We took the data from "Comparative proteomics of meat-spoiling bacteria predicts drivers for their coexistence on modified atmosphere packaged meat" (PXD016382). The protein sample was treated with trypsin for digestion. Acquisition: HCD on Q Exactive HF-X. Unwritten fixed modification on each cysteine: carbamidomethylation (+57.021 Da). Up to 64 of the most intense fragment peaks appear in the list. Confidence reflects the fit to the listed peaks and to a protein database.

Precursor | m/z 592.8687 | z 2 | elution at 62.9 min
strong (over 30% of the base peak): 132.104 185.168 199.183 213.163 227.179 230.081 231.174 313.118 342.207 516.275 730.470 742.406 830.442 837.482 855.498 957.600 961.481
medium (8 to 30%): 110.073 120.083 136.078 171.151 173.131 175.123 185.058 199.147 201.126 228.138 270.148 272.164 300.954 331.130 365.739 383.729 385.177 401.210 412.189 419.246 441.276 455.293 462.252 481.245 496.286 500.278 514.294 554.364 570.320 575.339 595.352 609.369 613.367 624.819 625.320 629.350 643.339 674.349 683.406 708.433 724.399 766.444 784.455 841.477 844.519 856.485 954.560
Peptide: IVEIVETAVVI
Estimated probability: 99%
Modifications: none
Elemental formula: C55H97N11O17
Calculated monoisotopic mass: 1183.7064 Da
Source protein: Small ribosomal subunit protein uS17 (rpsQ, A0A1D2KD04)
Position in protein: 77-87
Order not fixed by the main ion series: I1-V2
Fragment annotation: 132.104 -> y_1; 185.168 -> a_2; 213.163 -> b_2; 231.174 -> y_2; 272.164 -> internal-TAV; 342.207 -> b_3; 401.210 -> internal-VETA; 441.276 -> internal-VEIV; 455.293 -> b_4; 554.364 -> b_5; 613.367 -> y_6-H2O; 683.406 -> b_6; 766.444 -> b_7-H2O; 784.455 -> b_7; 837.482 -> b_8-H2O; 855.498 -> b_8; 954.560 -> b_9